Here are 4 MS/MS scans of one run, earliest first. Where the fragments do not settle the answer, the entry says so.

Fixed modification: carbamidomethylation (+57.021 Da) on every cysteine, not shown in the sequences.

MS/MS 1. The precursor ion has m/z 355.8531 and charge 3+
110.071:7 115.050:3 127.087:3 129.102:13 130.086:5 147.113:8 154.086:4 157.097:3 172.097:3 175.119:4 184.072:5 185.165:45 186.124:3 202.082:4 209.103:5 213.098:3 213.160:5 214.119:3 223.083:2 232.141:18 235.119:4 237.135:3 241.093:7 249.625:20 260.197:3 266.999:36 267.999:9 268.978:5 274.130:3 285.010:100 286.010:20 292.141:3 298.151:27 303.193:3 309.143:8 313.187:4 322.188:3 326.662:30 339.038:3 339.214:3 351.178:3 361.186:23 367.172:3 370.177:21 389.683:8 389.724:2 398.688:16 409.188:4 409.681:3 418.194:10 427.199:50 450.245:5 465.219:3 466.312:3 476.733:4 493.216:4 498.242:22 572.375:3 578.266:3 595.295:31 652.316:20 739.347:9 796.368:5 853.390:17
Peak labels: 110.071 H immonium; 115.050 int(GG); 129.102 int(VG-CO); 157.097 int(VG); 175.119 y1; 184.072 int(GGS-H2O); 185.165 a2; 202.082 int(GGS); 213.160 b2; 214.119 int(VGG); 232.141 y2; 235.119 int(PH); 249.625 y4²⁺; 292.141 int(GPH); 298.151 y5²⁺; 326.662 y6²⁺; 361.186 y3; 370.177 y7²⁺; 389.683 y8-H2O²⁺; 398.688 y8²⁺; 418.194 y9-H2O²⁺; 427.199 y9²⁺; 476.733 y10²⁺; 498.242 y4; 578.266 y5-NH3; 595.295 y5; 652.316 y6; 739.347 y7; 796.368 y8; 853.390 y9
Proposed sequence: LVGGSGPHEGR
Chance of being right: 0.99
Runners-up: none

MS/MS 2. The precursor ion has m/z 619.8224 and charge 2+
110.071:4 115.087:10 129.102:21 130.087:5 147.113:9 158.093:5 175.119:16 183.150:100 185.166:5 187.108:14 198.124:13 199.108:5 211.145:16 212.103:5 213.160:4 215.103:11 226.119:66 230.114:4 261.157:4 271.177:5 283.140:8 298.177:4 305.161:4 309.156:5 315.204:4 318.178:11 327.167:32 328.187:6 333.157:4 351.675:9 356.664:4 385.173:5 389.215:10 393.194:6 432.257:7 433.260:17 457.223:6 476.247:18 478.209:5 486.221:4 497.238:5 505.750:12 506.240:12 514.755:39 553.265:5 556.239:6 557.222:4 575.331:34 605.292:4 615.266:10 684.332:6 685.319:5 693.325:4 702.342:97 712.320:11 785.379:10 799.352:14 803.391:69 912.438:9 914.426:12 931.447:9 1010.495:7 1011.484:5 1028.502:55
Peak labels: 129.102 y1-H2O; 130.087 y1-NH3; 147.113 y1; 183.150 a2; 198.124 int(PQ-CO); 199.108 int(TP); 211.145 b2; 212.103 int(QT-H2O); 226.119 int(PQ); 230.114 int(QT); 261.157 y2; 309.156 int(PQT-H2O); 318.178 y3; 327.167 int(PQT); 351.675 y7²⁺; 385.173 int(PESA); 389.215 y4; 393.194 y8-H2O²⁺; 457.223 y9-H2O²⁺; 476.247 y5; 505.750 y10-H2O²⁺; 506.240 y10-NH3²⁺; 514.755 y10²⁺; 553.265 int(PQTPE); 556.239 int(PESAGN); 605.292 y6; 684.332 y7-H2O; 685.319 y7-NH3; 702.342 y7; 785.379 y8-H2O; 803.391 y8; 914.426 y9-NH3; 931.447 y9; 1010.495 y10-H2O; 1011.484 y10-NH3; 1028.502 y10
Proposed sequence: PIPQTPESAGNK
Chance of being right: 0.99
Runners-up: none

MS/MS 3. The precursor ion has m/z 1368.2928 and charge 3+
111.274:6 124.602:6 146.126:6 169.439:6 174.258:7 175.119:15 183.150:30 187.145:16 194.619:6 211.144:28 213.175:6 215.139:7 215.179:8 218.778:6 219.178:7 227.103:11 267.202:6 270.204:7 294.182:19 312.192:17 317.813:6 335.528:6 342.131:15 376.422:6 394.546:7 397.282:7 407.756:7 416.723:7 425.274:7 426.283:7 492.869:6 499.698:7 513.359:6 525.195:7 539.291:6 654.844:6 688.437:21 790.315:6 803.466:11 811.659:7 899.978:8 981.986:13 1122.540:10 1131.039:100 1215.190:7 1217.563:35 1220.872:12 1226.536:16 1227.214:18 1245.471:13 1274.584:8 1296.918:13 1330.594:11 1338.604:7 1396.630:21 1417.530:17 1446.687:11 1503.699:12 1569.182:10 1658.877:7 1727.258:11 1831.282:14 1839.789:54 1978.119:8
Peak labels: 175.119 y1; 187.145 a2; 215.139 b2; 294.182 b3-H2O; 312.192 b3; 342.131 int(PED); 397.282 a4; 425.274 b4; 688.437 y6; 803.466 y7; 1122.540 y19-NH3²⁺; 1131.039 y19²⁺; 1274.584 y22²⁺; 1338.604 y23²⁺; 1446.687 y12
Proposed sequence: LTPLPEDNSMNVDQDGDPSDRMEVQEQEEDISSLIR selected as M+1
Chance of being right: 0.55
Runners-up: LTPLPEDN(deam)SMNVDQDGDPSDRMEVQEQEEDISSLIR 0.15; LTPLPEDNSMN(deam)VDQDGDPSDRMEVQEQEEDISSLIR 0.15; anything else 0.15

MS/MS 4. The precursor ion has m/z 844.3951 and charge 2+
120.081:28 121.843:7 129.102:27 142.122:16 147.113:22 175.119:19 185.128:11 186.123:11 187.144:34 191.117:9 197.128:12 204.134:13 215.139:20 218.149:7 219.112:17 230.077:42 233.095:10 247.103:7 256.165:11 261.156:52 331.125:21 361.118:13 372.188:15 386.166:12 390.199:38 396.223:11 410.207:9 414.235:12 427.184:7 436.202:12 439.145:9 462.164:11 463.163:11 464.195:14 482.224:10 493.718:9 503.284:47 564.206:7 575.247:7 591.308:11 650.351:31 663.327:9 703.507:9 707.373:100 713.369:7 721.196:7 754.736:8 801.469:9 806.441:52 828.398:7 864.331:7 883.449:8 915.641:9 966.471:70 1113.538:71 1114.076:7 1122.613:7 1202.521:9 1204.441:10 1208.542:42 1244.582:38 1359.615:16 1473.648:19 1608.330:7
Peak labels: 120.081 F immonium; 129.102 y1-H2O; 147.113 y1; 186.123 y2-H2O; 187.144 a2; 197.128 b2-H2O; 204.134 y2; 215.139 b2; 230.077 int(NN(deam)); 261.156 y3; 331.125 int(TNN(deam)); 361.118 int(NN(deam)M); 372.188 y4-H2O; 390.199 y4; 427.184 b4-NH3; 439.145 int(MFC); 462.164 int(TNN(deam)M); 464.195 int(FCVG); 503.284 y5; 575.247 b5; 650.351 y6; 707.373 y7; 806.441 y8; 864.331 b7-H2O; 966.471 y9; 1113.538 y10; 1244.582 y11; 1359.615 y12; 1473.648 y13
Proposed sequence: ITNN(deam)MFCVGFLEGGK
Chance of being right: 0.90
Runners-up: ITN(deam)NMFCVGFLEGGK 0.05

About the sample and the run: The sample was sourced from Homo sapiens. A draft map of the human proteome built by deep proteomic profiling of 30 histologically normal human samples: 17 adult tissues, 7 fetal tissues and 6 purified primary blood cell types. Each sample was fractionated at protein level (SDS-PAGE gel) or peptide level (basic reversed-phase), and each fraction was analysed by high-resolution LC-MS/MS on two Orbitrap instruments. Recorded for this sample: clinical group: histologically normal; time: adult; material: pancreas; extract: basic reversed-phase peptide fractionation; method: basic reversed-phase fractionation, LTQ Orbitrap Elite; fraction: 01. Digestion enzyme: trypsin. MS/MS fragmentation: HCD.